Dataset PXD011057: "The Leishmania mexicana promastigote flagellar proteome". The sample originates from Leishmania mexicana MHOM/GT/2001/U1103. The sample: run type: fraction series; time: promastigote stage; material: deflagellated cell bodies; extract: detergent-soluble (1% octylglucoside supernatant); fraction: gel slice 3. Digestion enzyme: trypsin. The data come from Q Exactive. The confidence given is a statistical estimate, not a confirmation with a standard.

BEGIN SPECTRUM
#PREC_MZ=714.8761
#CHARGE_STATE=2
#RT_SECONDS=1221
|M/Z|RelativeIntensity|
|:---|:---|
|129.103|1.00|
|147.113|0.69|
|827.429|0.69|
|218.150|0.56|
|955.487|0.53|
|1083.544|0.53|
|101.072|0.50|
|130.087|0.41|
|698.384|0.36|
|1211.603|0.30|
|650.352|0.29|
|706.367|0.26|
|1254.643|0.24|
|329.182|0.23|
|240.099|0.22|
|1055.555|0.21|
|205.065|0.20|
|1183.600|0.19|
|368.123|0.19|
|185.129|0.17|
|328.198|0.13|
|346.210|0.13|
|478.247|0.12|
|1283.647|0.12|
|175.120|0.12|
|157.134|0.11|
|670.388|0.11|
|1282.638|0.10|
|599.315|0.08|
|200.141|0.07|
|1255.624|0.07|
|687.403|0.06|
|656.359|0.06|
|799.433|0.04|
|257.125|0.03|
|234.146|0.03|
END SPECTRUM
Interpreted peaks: 101.07 is Q immonium | 129.10 is y1-H2O | 130.09 is y1-NH3 | 147.11 is y1 | 157.13 is a2 | 185.13 is b2 | 200.14 is y2-H2O | 218.15 is y2 | 257.13 is QQ internal | 328.20 is y3-H2O | 329.18 is y3-NH3 | 346.21 is y3 | 478.25 is b8 2+ | 599.32 is b5 | 670.39 is a6 | 698.38 is b6 | 706.37 is parent-NH3 2+ | 799.43 is a7 | 827.43 is b7 | 955.49 is b8 | 1055.56 is a9 | 1083.54 is b9 | 1211.60 is b10 | 1254.64 is a11 | 1282.64 is b11 | 1283.65 is b11 iso1
Proposed peptides:
1. LAEREVEQQQAK, 99%
Theoretical neutral mass: 1427.7369 Da
Measured neutral mass: 1427.738 Da
Order taken from the database: L1-A2, E3-E5